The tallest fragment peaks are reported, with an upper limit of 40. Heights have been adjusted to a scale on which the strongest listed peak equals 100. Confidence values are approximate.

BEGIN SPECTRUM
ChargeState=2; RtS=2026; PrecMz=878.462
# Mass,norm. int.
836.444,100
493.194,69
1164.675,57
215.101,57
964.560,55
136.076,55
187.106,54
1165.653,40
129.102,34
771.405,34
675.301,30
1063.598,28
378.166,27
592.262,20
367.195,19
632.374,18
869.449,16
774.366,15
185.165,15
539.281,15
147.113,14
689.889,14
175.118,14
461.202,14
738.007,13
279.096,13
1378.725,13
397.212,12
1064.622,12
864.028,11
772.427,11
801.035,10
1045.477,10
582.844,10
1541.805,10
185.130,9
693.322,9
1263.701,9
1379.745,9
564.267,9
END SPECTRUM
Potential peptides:
* DVYDVTVKPSITAGYK | very strong
Mods: none
Calculated mass: 1754.9091 Da
Intensity explained: 79%
Backbone bonds with an ion: 10 of 15
Protein: Bacillopeptidase F (bpr, P16397)
Position in protein: 624-639
Neutral mass: 1754.909 Da
Order not shown by the fragments: D1-V2, P9-I11, T12-A13, G14-Y15
Ions assigned:
147.113: y1
367.195: y3
539.281: y5
836.444: y8
964.560: y9
1063.598: y10
1164.675: y11
582.844: y11++
632.374: y12++
689.889: y13++
1541.805: y14
771.405: y14++
215.101: b2
378.166: b3
493.194: b4
592.262: b5
693.322: b6
129.102: y1-H2O
675.301: b6-H2O
774.366: b7-H2O
187.106: a2
564.267: a5
869.449: p-H2O++
279.096: int YD
136.076: immonium Y

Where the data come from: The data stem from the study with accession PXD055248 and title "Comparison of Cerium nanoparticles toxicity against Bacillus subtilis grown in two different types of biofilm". Sample species: Bacillus subtilis. The enzyme used for digestion was trypsin. The data come from Q Exactive.